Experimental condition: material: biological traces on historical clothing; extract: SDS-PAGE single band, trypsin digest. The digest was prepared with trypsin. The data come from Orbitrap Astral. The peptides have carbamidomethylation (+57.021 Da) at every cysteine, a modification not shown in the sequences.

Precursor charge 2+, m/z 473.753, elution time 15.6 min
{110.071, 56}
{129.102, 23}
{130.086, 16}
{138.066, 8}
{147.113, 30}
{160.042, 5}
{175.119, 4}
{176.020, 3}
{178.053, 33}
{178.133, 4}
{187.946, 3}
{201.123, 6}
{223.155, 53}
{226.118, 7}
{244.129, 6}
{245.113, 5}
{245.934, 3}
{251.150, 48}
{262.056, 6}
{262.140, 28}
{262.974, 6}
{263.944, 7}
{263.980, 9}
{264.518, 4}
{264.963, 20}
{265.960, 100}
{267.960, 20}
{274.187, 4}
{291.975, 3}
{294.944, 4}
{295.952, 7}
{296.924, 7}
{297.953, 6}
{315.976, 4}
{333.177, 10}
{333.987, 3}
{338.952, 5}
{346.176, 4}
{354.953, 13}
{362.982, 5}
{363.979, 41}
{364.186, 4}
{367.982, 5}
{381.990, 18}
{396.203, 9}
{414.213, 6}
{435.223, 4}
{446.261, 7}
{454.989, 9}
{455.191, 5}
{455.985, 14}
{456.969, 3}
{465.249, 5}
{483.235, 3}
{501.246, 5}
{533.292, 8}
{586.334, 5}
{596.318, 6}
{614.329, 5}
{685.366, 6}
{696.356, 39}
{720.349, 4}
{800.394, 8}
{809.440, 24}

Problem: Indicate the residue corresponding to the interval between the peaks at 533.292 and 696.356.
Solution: A gap of 163.064 fits tyrosine (Y), residue mass 163.063.

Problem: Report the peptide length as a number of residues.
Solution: A total of 8 residues.

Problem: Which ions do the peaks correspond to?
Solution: {"imm(H)": 110.071, "y1-H2O": 129.102, "y1-NH3": 130.086, "y1": 147.113, "internal-SL": 201.123, "a2": 223.155, "y2-H2O": 244.129, "y2-NH3": 245.113, "b2": 251.150, "y2": 262.140, "y3": 333.177, "internal-LYS-H2O": 346.176, "internal-LYS": 364.186, "b3-H2O": 396.203, "b3": 414.213, "internal-YSLA": 435.223, "y4": 446.261, "b4-H2O": 483.235, "b4": 501.246, "y5": 533.292, "a5": 586.334, "b5-H2O": 596.318, "b5": 614.329, "b6": 685.366, "y6": 696.356, "b7": 800.394, "y7": 809.440}

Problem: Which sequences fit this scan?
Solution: HLYSLADK 99%

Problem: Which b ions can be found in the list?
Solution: b2, b3, b4, b5, b6 and b7.

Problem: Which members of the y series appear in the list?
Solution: y1, y2, y3, y4, y5, y6 and y7.

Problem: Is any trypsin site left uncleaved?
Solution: None present.

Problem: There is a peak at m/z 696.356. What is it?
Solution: The ion y6 accounts for m/z 696.356: the last 6 residues (YSLADK), charge 1+.